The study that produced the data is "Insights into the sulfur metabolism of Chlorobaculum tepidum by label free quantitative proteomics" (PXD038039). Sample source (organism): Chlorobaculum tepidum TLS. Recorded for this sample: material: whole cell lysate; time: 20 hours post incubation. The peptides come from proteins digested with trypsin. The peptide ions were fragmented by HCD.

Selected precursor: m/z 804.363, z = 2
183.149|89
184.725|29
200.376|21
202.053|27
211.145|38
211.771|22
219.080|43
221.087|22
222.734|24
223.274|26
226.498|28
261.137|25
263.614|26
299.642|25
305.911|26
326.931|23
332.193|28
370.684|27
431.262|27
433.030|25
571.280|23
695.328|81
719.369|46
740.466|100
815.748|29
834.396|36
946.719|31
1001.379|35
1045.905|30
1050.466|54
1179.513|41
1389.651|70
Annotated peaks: b2 at 219.080, y4 at 332.193, y14^2 at 695.328, y8 at 719.369, y9 at 834.396, y11 at 1050.466, y12 at 1179.513, y14 at 1389.651
Proposed sequence: AM[Oxidation]PLETDDTGTQGAGK
Match confidence: 90%
Formula: C64H106N18O28S
Theoretical neutral mass: 1606.7145 Da
Intensity explained: 34%
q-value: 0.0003
Specificity: one end was not made by the enzyme
Order not shown by the fragments: A1-M2, P3-L4, T6-D7, T9-Q12, G13-K16